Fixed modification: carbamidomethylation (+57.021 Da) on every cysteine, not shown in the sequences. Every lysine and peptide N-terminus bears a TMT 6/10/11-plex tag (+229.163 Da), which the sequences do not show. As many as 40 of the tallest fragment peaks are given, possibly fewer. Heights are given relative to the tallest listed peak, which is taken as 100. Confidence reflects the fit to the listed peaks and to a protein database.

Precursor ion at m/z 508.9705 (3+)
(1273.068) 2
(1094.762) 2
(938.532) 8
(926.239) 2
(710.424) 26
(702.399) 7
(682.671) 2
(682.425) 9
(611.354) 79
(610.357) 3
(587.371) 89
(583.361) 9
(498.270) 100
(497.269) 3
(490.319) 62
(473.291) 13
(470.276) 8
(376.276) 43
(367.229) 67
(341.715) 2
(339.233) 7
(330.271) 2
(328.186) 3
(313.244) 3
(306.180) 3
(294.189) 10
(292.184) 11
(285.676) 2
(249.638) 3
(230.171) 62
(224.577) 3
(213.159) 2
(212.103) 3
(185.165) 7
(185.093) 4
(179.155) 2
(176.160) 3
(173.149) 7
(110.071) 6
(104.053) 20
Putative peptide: HMLVLDPNK - firm
Modifications: only the fixed ones
Precursor mass error: -0.2 ppm
Intensity explained: 93%
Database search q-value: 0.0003
Source protein: Serine/threonine-protein kinase SIK3 (SIK3, Q9Y2K2)
Observed mass: 1523.890 Da
Order not fixed by the main ion series: none
Matched peaks:
y1: 376.276
y2: 490.319
y3: 587.371
y3 2+: 294.189
y4: 702.399
b1: 367.229
b2: 498.270
b2 2+: 249.638
b3: 611.354
b3 2+: 306.180
b4: 710.424
b6: 938.532
y2-NH3: 473.291
y3-NH3 2+: 285.676
a1: 339.233
a2: 470.276
a3: 583.361
a4: 682.425
int(LV-CO): 185.165
int(PN): 212.103
int(LV): 213.159
int(VLD): 328.186
immonium M: 104.053
immonium H: 110.071
cleaved tag: 230.171

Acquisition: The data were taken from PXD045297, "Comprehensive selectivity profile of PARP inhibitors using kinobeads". Sample source (organism): Homo sapiens. Proteolysis was carried out with trypsin.